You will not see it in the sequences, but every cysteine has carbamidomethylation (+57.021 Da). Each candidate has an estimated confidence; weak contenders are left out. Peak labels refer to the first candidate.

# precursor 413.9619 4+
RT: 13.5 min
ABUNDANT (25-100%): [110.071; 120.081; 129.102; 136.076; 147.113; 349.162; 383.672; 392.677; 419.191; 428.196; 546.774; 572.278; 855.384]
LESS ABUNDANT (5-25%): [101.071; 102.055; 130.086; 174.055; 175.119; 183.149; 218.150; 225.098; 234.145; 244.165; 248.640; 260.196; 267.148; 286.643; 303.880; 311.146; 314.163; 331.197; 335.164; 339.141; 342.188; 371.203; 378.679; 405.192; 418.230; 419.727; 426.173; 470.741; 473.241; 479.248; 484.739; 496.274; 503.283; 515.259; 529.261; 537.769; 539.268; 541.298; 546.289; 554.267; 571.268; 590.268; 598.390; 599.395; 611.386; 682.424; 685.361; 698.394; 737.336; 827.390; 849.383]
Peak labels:
  110.071 imm H
  129.102 y1-H2O+
  130.086 y1-NH3+
  147.113 y1+
  225.098 internal-SH
  234.145 y2+
  286.643 y6++
  339.141 internal-GGSH
  342.188 b3+
  349.162 b5++
  371.203 y3+
  383.672 b6-H2O++
  392.677 b6++
  419.191 b7-H2O++
  428.196 b7++
  479.248 b4+
  484.739 b8++
  515.259 y5+
  554.267 y6-H2O+
  572.278 y6+
  685.361 y7+
  827.390 a7+
  855.384 b7+
Leading candidate: RANHW[Dioxidation]SAIIGGSHSK (probable)
Modified residues: dioxidation on W5
Calculated mass: 1651.8179 Da
Precursor mass error: +0.4 ppm
Intensity explained: 59%
Bond coverage: 11 of 14

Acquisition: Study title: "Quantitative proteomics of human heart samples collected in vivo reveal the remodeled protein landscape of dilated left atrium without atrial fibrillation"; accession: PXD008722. Derived from Homo sapiens. Recorded for this sample: material: right atrium biopsy; clinical group: mitral valve regurgitation; fraction: 6. The protease here was trypsin. Spectra from Q Exactive, fragmentation method HCD.